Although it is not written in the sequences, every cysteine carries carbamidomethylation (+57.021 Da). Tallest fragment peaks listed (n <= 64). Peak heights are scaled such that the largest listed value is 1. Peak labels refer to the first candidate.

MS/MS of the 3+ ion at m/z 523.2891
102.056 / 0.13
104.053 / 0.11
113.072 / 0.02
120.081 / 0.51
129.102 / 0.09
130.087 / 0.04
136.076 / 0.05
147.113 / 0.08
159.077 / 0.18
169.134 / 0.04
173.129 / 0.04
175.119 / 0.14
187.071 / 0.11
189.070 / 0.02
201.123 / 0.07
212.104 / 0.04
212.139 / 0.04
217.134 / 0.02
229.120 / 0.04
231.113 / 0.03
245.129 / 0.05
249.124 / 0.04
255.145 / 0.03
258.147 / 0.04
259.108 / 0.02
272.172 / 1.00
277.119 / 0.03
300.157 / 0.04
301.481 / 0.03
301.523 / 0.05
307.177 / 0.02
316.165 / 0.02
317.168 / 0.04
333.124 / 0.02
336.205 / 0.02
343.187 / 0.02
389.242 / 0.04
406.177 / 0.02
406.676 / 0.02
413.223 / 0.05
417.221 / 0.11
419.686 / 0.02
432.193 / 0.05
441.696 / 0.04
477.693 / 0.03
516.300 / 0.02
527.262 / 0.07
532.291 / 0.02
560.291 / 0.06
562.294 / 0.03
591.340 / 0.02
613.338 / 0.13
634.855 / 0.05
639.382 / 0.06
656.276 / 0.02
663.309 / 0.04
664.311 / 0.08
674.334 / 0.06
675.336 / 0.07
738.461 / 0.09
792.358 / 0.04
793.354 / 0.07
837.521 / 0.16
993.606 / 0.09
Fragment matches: 102.056 imm E | 104.053 imm M | 129.102 y(1)-H2O+ | 130.087 y(1)-NH3+ | 147.113 y(1)+ | 159.077 a(2)+ | 187.071 b(2)+ | 258.147 y(2)-H2O+ | 300.157 b(3)+ | 333.124 internal-SGMG | 336.205 internal-VVH | 389.242 y(3)+ | 591.340 y(11)++ | 634.855 y(12)++ | 639.382 y(5)+ | 738.461 y(6)+ | 837.521 y(7)+ | 993.606 y(9)+
Putative peptide: DAISGMGVVVHIIEK, confident
Modified residues: none | Calculated monoisotopic mass: 1566.8440 Da | Intensity explained: 28% | Bonds covered: 9 of 14 | Source protein: Proteasome subunit beta type-3 (PSMB3, A0A8V0ZNX9) | Organism: Gallus gallus | Measured neutral mass: 1566.845 Da | Order taken from the database: D1-A2, G5-M6, G7-V8, H11-I12, I13-E14

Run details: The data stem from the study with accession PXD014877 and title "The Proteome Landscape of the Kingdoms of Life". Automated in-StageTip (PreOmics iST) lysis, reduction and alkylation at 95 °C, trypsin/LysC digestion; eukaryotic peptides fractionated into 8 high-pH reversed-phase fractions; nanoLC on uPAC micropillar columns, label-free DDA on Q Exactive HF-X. Sample conditions: organism: Gallus gallus; fraction: high-pH fraction 7. Cleavage enzyme: trypsin. Peptide fragmentation: HCD.